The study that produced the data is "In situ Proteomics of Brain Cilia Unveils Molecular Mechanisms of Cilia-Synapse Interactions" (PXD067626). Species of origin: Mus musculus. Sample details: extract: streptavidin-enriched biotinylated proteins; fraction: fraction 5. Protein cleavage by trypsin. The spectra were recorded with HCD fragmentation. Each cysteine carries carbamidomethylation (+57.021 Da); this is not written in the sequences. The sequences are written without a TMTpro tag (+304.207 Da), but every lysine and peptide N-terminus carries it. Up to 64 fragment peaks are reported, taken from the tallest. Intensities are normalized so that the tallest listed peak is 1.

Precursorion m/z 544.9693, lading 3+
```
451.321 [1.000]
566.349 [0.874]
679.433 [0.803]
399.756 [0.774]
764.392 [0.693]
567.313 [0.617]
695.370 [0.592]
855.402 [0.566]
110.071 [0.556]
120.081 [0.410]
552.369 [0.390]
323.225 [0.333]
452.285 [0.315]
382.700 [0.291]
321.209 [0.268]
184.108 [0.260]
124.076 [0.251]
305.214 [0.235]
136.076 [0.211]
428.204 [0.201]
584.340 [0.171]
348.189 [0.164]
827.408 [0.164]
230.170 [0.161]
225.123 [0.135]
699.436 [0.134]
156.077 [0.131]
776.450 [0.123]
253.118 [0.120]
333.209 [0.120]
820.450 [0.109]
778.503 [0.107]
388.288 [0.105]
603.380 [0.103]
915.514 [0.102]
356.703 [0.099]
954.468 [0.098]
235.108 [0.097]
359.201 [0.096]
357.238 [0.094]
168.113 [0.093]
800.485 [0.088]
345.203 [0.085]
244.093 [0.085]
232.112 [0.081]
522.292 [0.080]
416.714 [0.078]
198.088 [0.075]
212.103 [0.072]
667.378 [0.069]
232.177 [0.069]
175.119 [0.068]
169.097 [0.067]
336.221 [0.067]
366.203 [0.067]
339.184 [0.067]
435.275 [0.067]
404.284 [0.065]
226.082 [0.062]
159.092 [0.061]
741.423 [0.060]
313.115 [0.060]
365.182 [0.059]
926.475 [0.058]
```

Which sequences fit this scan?
FDQCVLDK
Reliability: 99%

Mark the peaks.
451.321,y1 +K
566.349,y2 +D
679.433,y3 +L
778.503,y4 +V
452.285,b1 +F
567.313,b2 +D
695.370,b3 +Q
855.402,b4 +C
954.468,b5 +V
667.378,a3
827.408,a4
926.475,a5
120.081,imm(F)
305.214,intact tag

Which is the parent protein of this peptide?
NADH dehydrogenase [ubiquinone] 1 alpha subcomplex subunit 8 (Ndufa8, Q9DCJ5), residues 107 to 114.

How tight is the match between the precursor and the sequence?
Theory gives m/z 544.9686; the error is then +1.4 ppm.

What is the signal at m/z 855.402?
m/z 855.402 is b4: the first 4 residues (FDQC), charge 1+.

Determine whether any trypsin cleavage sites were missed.
There are none.